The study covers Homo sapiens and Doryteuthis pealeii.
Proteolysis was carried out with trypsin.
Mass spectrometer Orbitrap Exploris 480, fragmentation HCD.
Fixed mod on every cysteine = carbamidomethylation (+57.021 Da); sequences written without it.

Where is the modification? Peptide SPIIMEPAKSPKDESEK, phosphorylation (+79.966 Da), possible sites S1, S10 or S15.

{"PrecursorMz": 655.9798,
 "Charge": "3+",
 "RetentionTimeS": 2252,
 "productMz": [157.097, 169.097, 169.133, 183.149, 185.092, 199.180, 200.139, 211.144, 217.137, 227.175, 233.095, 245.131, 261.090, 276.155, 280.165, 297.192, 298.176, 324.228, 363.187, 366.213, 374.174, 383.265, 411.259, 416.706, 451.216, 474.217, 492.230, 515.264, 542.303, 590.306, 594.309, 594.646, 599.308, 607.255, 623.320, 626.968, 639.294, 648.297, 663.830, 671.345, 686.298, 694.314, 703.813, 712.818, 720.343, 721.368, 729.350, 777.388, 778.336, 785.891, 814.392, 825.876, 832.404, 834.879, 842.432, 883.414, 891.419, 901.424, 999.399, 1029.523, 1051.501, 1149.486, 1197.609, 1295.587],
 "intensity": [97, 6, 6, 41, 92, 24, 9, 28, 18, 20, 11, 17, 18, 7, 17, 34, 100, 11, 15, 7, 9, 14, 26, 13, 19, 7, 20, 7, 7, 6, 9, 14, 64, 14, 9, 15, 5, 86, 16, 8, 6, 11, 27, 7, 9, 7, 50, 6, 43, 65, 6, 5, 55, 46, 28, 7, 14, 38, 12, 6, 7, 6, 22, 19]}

Result: site S10, SPIIMEPAKS[+79.9663]PKDESEK. y3 at 363.187, y4 at 492.230 and y7 at 832.404 can be matched with the modification on S10, but not with it on S15. Agreement with b2 at 185.092, b3 at 298.176 and y11 2+ at 648.297 is found for S10 but not for S1.

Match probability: 0.99
Annotation:
  157.097 a2
  169.097 int(PA)
  183.149 int(PI-CO)
  185.092 b2
  199.180 int(II-CO)
  200.139 int(AK)
  211.144 int(PI)
  217.137 int(IM-CO)
  227.175 int(II)
  233.095 int(ME-CO)
  245.131 int(IM)
  261.090 int(ME)
  276.155 y2
  280.165 b3-H2O
  297.192 int(PAK)
  298.176 b3
  324.228 int(PII)
  363.187 y3
  374.174 int(IME)
  383.265 a4
  411.259 b4
  416.706 y7 2+
  451.216 y8-H3PO4 2+
  474.217 y4-H2O
  492.230 y4
  515.264 y9-H3PO4 2+
  542.303 b5
  599.308 y11-H3PO4 2+
  607.255 y5
  623.320 prec-H3PO4 3+
  626.968 y16 3+
  639.294 y11-H2O 2+
  648.297 y11 2+
  663.830 y12-H3PO4 2+
  671.345 b6
  686.298 int(PKDESE)
  703.813 y12-H2O 2+
  712.818 y12 2+
  778.336 y13 2+
  785.891 y14-H3PO4 2+
  814.392 y7-H2O
  825.876 y14-H2O 2+
  832.404 y7
  834.879 y14 2+
  842.432 y15-H3PO4 2+
  891.419 y15 2+
  901.424 y8-H3PO4
  999.399 y8
  1029.523 y9-H3PO4
  1197.609 y11-H3PO4
  1295.587 y11